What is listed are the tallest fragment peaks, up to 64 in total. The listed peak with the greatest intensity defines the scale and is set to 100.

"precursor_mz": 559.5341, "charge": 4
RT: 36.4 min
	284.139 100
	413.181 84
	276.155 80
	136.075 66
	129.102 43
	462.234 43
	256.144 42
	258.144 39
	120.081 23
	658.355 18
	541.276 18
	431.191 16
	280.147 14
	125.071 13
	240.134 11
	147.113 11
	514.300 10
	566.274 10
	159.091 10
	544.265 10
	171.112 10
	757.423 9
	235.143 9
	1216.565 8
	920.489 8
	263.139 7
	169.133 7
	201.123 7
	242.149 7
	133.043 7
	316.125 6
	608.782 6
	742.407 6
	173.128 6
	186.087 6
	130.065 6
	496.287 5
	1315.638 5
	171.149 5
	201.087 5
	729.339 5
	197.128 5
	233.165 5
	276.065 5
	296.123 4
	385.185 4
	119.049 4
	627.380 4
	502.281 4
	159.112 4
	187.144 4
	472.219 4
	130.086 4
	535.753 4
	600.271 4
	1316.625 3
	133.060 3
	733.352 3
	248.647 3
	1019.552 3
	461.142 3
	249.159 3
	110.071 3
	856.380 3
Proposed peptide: KLGQSLDC(+57.02)NAEVYVVPWEK
Est. probability: 99%
Formula: C100H155N25O31S; Calculated monoisotopic mass: 2234.1042 Da; Residues whose order the peaks leave open: K1-S5, C8-A10
Assignments:
	284.139 100 [internal-PW]
	413.181 84 [internal-PWE]
	276.155 80 [y2]
	136.075 66 [Imm-Y]
	129.102 43 [y1-H2O]
	462.234 43 [y3]
	256.144 42 [internal-PW-CO]
	258.144 39 [y2-H2O]
	120.081 23 [none]
	658.355 18 [y5]
	541.276 18 [y4-H2O]
	431.191 16 [none]
	280.147 14 [y4++]
	125.071 13 [none]
	240.134 11 [none]
	147.113 11 [y1]
	514.300 10 [b5]
	566.274 10 [none]
	159.091 10 [Imm-W]
	544.265 10 [b10++]
	171.112 10 [internal-LG]
	757.423 9 [y6]
	235.143 9 [internal-VY-CO]
	1216.565 8 [b11]
	920.489 8 [y7]
	263.139 7 [internal-VY]
	169.133 7 [internal-VP-CO]
	201.123 7 [internal-SL]
	242.149 7 [none]
	133.043 7 [Imm-C(cam)]
	316.125 6 [none]
	608.782 6 [b11++]
	742.407 6 [b7]
	173.128 6 [internal-SL-CO]
	186.087 6 [internal-GQ]
	130.065 6 [none]
	496.287 5 [b5-H2O]
	1315.638 5 [b12]
	171.149 5 [none]
	201.087 5 [internal-AE]
	729.339 5 [none]
	197.128 5 [internal-VP]
	233.165 5 [none]
	276.065 5 [internal-DC(+57.02)]
	296.123 4 [none]
	385.185 4 [none]
	119.049 4 [none]
	627.380 4 [b6]
	502.281 4 [none]
	159.112 4 [none]
	187.144 4 [none]
	472.219 4 [none]
	130.086 4 [y1-NH3]
	535.753 4 [b10-NH3++]
	600.271 4 [b11-NH3++]
	1316.625 3 [none]
	133.060 3 [none]
	733.352 3 [none]
	248.647 3 [b5-H2O++]
	1019.552 3 [y8]
	461.142 3 [internal-DC(+57.02)NA]
	249.159 3 [none]
	110.071 3 [none]
	856.380 3 [none]

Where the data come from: Sample organism: Homo sapiens. Sample details: material: urine; clinical group: healthy; extract: protein fraction (ultrafiltration retentate, digested); fraction: fraction 6; method: LC-MS/MS, Q Exactive. Ions fragmented via HCD.